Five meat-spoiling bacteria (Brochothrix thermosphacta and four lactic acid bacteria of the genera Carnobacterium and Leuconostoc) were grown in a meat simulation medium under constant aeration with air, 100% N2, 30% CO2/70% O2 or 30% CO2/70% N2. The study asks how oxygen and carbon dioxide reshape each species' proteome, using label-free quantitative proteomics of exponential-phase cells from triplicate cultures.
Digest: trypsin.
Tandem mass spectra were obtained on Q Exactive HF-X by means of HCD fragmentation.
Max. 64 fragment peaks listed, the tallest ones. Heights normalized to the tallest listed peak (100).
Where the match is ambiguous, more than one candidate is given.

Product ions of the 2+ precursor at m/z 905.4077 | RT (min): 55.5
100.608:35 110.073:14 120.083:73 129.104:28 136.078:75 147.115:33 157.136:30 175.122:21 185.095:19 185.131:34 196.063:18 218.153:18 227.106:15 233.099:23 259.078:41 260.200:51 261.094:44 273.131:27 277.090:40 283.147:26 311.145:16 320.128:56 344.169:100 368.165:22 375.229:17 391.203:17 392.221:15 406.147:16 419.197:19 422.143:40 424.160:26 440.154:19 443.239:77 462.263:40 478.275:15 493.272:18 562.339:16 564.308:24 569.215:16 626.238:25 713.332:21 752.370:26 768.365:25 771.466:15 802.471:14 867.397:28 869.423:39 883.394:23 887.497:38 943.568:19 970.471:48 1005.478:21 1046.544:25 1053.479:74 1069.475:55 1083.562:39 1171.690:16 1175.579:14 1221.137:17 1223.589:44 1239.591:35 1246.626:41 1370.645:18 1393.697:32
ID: EM[+15.9949]YFGIWDGMSSTAAK - confident, 99%
Molecular formula: C80H116N18O26S2 | Observed mass: 1808.801 Da
Identified fragments:
100.608 35 ?
110.073 14 ?
120.083 73 immonium F
129.104 28 y1-H2O
136.078 75 immonium Y
147.115 33 y1
157.136 30 ?
175.122 21 ?
185.095 19 ?
185.131 34 ?
196.063 18 ?
218.153 18 y2
227.106 15 ?
233.099 23 ?
259.078 41 b2-H2O
260.200 51 ?
261.094 44 ?
273.131 27 ?
277.090 40 b2
283.147 26 ?
311.145 16 ?
320.128 56 ?
344.169 100 ?
368.165 22 internal-YFG
375.229 17 ?
391.203 17 ?
392.221 15 ?
406.147 16 ?
419.197 19 ?
422.143 40 b3-H2O
424.160 26 ?
440.154 19 b3
443.239 77 ?
462.263 40 ?
478.275 15 ?
493.272 18 ?
562.339 16 ?
564.308 24 y6
569.215 16 b4-H2O
626.238 25 b5-H2O
713.332 21 ?
752.370 26 y8
768.365 25 ?
771.466 15 ?
802.471 14 ?
867.397 28 y9
869.423 39 ?
883.394 23 ?
887.497 38 ?
943.568 19 ?
970.471 48 ?
1005.478 21 ?
1046.544 25 ?
1053.479 74 y10
1069.475 55 ?
1083.562 39 ?
1171.690 16 ?
1175.579 14 ?
1221.137 17 ?
1223.589 44 y12
1239.591 35 ?
1246.626 41 ?
1370.645 18 ?
1393.697 32 ?